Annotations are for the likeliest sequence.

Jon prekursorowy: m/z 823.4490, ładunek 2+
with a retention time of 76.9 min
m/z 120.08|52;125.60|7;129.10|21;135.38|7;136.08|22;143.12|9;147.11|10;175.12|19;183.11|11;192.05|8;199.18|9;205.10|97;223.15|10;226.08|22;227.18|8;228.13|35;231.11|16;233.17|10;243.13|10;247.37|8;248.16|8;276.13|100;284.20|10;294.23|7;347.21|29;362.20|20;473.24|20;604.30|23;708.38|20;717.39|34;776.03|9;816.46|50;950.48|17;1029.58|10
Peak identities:
120.08	imm(F)
129.10	y1-H2O
147.11	y1
205.10	b2
228.13	int. LN
243.13	int. LE
248.16	y2
276.13	b3
284.20	int. AVL
362.20	y3
473.24	y4-NH3
604.30	y5
717.39	y6
816.46	y7
1029.58	y9
Interpretation: FGAVLENVVLNQNTK
Confidence: high
Could also be: none found
Molecular formula: C73H120N20O23; Monoisotopic mass: 1644.8835 Da; Bonds covered: 9 of 14; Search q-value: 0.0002; Source protein: Phosphoenolpyruvate carboxykinase (ATP) (pckA, A0A0B6AZY1); Position in protein: 292-306; Organism: Priestia megaterium; Observed mass: 1644.883 Da; Residues whose order the peaks leave open: F1-G2, V4-E6, N7-V8, N11-Q12

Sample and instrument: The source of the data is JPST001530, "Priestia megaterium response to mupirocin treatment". Organism of origin: Priestia megaterium NBRC 15308 = ATCC 14581. The study examines the expression of two isoleucyl-tRNA synthetase genes (ileS1, constitutive; ileS2, stress-induced and conferring mupirocin resistance) in Priestia megaterium. Cells were grown under control conditions and with mupirocin, and their proteomes were analysed. The protein sample was treated with trypsin for digestion. Source instrument: Q Exactive.